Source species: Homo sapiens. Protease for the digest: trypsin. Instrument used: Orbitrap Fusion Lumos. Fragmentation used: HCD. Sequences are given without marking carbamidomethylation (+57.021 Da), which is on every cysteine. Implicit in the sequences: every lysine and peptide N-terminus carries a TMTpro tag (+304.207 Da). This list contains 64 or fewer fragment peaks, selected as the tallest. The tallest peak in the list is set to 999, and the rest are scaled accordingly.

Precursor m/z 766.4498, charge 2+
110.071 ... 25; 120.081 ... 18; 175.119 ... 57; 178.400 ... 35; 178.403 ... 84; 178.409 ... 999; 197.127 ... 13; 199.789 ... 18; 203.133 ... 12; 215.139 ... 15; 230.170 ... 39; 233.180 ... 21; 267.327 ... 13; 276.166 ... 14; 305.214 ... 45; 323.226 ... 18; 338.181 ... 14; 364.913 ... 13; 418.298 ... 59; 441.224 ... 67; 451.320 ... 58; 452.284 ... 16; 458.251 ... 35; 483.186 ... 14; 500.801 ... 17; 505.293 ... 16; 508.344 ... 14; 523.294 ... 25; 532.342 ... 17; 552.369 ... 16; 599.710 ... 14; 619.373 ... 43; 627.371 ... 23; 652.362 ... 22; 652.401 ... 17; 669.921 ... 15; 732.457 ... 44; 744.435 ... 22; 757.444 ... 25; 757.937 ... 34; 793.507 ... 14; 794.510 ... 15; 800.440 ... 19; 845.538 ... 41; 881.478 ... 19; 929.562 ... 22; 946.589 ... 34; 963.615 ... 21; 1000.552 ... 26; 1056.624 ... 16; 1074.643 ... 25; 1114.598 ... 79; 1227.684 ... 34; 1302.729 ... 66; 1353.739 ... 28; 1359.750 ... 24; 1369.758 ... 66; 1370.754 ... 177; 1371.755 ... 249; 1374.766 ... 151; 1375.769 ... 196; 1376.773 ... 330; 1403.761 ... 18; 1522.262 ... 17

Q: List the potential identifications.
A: LNSILTQPWR, confident

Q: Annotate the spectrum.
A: 1114.60 y9, 441.22 y3-17, 418.30 b1, 175.12 y1, 305.21 intact tag, 732.46 b4, 619.37 b3, 845.54 b5, 458.25 y3, 946.59 b6, 757.94 p-17^2, 1000.55 y8, 757.44 p-18^2, 1074.64 b7, 929.56 b6-17, 800.44 y6, 532.34 b2